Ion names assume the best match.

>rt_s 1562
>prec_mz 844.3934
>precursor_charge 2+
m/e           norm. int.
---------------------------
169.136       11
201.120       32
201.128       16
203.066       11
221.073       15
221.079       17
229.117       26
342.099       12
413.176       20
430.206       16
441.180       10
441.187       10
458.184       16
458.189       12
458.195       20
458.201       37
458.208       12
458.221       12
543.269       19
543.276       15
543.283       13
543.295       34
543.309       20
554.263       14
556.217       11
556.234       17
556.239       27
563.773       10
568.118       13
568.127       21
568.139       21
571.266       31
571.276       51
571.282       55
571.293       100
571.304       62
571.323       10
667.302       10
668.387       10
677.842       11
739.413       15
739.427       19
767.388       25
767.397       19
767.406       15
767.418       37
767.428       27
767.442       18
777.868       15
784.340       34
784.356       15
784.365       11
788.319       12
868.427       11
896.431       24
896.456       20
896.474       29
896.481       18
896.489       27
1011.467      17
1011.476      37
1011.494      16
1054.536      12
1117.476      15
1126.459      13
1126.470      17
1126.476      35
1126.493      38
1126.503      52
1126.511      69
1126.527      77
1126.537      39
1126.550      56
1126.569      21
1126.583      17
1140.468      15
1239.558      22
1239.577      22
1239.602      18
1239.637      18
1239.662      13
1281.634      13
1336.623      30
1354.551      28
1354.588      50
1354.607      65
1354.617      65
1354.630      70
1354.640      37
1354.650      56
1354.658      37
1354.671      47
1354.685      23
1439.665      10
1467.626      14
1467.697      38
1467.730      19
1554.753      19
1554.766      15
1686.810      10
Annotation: {"y2 +SD": 221.079, "y10": 1117.476, "b4": 458.201, "b5 +L": 571.282, "b7 +PV": 767.406, "b8 +E": 896.456, "b9 +D": 1011.476, "b10 +D": 1126.503, "b11 +I": 1239.577, "b12 +D": 1354.617, "b13 +L": 1467.697, "b14 +S": 1554.753, "b14++": 777.868, "y2-H2O": 203.066, "b4-NH3": 441.180, "b5-NH3": 554.263, "b12-H2O": 1336.623, "a4": 430.206, "a5": 543.295, "a7": 739.413}
Peptide call: RDGELPVEDDIDLSD
Estimated probability: 99%
Elemental formula: C69H110N18O31
Calculated mass: 1686.7584 Da
Share of listed intensity explained: 21%
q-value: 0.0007

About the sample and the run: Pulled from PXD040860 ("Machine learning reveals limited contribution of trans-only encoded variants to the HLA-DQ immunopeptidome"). Organism: Homo sapiens. Sample details: run type: fraction series; strain: IHW09063; material: HLA-homozygous B lymphoblastoid cells; medium: RPMI with 15% fetal bovine serum and sodium pyruvate; extract: HLA-DQ-bound peptides (SPVL3 antibody affinity eluate); fraction: RP-HPLC fraction 21. Data were acquired on peptides that had not been treated with a protease. Analysis was carried out on TripleTOF 5600.